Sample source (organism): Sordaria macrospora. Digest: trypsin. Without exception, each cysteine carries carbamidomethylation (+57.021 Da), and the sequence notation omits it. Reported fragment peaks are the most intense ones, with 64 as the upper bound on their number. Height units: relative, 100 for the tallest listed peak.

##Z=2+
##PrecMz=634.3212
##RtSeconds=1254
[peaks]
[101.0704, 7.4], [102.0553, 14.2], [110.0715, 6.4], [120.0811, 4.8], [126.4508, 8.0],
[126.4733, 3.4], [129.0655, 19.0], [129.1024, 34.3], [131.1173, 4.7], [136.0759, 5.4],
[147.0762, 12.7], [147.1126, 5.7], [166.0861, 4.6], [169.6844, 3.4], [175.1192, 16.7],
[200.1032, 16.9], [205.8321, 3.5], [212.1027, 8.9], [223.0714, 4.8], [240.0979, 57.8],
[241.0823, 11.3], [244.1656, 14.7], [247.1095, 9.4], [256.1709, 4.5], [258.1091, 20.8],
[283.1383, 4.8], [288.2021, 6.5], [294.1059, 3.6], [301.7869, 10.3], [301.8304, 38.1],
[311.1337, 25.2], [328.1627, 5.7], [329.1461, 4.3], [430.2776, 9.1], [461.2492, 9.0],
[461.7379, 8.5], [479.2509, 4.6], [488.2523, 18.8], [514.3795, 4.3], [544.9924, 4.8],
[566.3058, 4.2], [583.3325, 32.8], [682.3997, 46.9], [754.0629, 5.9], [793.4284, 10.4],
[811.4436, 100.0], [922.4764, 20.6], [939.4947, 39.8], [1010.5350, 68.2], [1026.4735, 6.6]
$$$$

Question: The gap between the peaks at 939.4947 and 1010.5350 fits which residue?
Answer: Peak-to-peak difference 71.0403; matches alanine (A), residue mass 71.0371.

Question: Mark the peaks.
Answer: 175.1192 (y1) | 288.2021 (y2) | 430.2776 (y4) | 583.3325 (y5) | 682.3997 (y6) | 811.4436 (y7) | 939.4947 (y8) | 1010.5350 (y9) | 258.1091 (b2) | 329.1461 (b3) | 566.3058 (y5-NH3) | 793.4284 (y7-H2O) | 922.4764 (y8-NH3) | 461.2492 (y8-H2O++) | 461.7379 (y8-NH3++) | 240.0979 (b2-H2O) | 241.0823 (b2-NH3) | 311.1337 (b3-H2O) | 102.0553 (a1) | 200.1032 (int QA) | 328.1627 (int QAQ) | 101.0704 (Imm-Q) | 110.0715 (Imm-H)

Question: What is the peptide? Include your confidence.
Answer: EQAQEVH[Oxidation]AAIR
Conf.: 0.90

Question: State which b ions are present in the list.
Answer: b2 and b3.

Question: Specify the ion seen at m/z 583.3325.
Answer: Peak m/z 583.3325 -> y5: the last 5 residues (HAAIR), charge 1+.

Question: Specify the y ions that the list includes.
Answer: y1, y2, y4, y5, y6, y7, y8 and y9.